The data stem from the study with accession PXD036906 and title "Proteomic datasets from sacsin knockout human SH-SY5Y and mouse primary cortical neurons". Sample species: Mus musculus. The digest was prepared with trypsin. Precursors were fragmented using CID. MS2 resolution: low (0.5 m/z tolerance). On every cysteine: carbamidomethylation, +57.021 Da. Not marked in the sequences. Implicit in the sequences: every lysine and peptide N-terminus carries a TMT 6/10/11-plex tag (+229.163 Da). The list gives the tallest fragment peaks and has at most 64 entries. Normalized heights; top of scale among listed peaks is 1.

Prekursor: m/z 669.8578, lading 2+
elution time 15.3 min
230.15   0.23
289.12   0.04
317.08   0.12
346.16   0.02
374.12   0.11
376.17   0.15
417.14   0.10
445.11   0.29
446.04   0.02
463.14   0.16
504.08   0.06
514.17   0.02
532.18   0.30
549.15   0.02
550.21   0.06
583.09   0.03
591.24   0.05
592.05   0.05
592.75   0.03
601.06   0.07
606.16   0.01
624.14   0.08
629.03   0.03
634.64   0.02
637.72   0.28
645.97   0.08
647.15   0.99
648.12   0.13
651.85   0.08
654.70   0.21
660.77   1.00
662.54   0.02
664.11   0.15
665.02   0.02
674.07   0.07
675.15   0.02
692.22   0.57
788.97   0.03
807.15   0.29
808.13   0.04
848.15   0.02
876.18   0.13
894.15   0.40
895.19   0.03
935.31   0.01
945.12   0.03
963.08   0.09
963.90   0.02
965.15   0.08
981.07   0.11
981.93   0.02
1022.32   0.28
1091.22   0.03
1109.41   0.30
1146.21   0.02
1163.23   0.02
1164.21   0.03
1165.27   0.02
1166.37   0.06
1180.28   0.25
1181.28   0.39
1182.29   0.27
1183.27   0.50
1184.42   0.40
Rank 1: SGASCPSSK
ID confidence: very high, 99%
PTMs: only the fixed ones
Elemental formula: C49[13C]8H97N13[15N]2O19S
Precursor error: -0.3 ppm
Bonds covered: 8 of 8
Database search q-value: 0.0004
Source protein: Ubiquitin carboxyl-terminal hydrolase 32 (Usp32, F8VPZ3)
Residues: 1383-1391
Neutral mass: 1337.701 Da
Stretches of unproven order: none
Peak annotations: 660.77 -> parent-H2O++ | 647.15 -> y4 | 692.22 -> b5 | 894.15 -> y6 | 532.18 -> b4 | 807.15 -> y5 | 445.11 -> b3 | 1022.32 -> y8 | 463.14 -> y2 | 376.17 -> y1 | 876.18 -> b7 | 648.12 -> y4 iso1 | 317.08 -> b1 | 374.12 -> b2 | 417.14 -> a3 | 674.07 -> b5-H2O | 550.21 -> y3 | 504.08 -> a4 | 808.13 -> y5 iso1 | 289.12 -> a1 | 895.19 -> y6 iso1 | 514.17 -> b4-H2O | 346.16 -> a2